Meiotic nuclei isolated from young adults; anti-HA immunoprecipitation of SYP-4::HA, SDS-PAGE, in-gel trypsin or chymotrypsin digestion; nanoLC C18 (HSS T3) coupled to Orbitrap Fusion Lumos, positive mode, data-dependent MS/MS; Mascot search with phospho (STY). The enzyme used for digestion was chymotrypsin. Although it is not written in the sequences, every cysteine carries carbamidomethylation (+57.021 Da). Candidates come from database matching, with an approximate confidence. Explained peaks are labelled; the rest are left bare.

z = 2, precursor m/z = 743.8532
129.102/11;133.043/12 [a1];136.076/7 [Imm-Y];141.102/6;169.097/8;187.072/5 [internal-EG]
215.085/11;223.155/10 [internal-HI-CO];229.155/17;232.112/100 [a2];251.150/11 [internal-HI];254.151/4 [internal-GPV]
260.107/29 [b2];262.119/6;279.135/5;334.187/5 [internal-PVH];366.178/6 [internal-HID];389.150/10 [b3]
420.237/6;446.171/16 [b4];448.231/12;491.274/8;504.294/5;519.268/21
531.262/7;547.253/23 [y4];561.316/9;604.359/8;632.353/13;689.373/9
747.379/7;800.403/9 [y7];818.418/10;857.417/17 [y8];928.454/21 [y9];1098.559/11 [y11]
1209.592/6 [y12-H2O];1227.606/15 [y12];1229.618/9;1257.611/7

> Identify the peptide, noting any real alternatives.
CVEGIAGGPVHIDY
Est. probability: 0.99
Other contenders: none close

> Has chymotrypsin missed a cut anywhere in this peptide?
No.